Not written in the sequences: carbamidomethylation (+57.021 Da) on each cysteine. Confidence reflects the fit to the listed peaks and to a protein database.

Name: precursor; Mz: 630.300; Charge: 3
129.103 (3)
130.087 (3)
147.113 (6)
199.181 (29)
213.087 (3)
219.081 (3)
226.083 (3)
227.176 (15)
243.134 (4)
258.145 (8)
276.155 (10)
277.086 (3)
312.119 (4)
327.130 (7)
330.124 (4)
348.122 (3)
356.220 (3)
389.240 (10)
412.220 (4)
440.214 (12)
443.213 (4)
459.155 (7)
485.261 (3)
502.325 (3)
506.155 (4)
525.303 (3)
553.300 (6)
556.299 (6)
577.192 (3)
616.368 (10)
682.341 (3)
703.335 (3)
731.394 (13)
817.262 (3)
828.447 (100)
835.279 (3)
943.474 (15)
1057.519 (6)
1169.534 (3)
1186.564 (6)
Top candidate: ILEEAM(+15.99)ENDPDNLIEK
Certainty: near certain
Calculated monoisotopic mass: 1887.8772 Da
Backbone bonds with an ion: 14 of 15
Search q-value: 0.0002
Protein: Sterol carrier protein 2 (LOC113497353, A0A7E5VWG5)
Location: 421-436
Neutral mass: 1887.878 Da
Order taken from the database: none
Peak labels: y1-H2O 129.10; y1-NH3 130.09; y1 147.11; a2 199.18; int(DP) 213.09; int(AM(+15.99)) 219.08; b2 227.18; int(LE) 243.13; y2-H2O 258.15; y2 276.16; int(M(+15.99)E) 277.09; int(NDP) 327.13; int(EAM(+15.99)) 348.12; b3 356.22; y3 389.24; int(PDNL) 440.21; int(LEEA) 443.21; b4 485.26; y4 502.33; int(M(+15.99)END) 506.16; int(PDNLI) 553.30; b5 556.30; y5 616.37; int(PDNLIE) 682.34; b6 703.34; y6 731.39; y7 828.45; y8 943.47; y9 1057.52; y10-NH3 1169.53; y10 1186.56

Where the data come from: Organisms in this study: Spodoptera frugiperda and Trichoplusia ni. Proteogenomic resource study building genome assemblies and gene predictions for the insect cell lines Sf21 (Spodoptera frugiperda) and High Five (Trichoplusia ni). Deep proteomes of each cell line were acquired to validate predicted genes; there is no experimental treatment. Sample details: strain: High Five; material: cells; extract: tryptic peptides, high pH reversed-phase prefractionated; method: MaxQuant Andromeda peak list, HCD FTMS. The peptides result from digestion with trypsin. These are deconvoluted peaks, so an ion of higher charge, the precursor included, can appear at its 1+ m/z.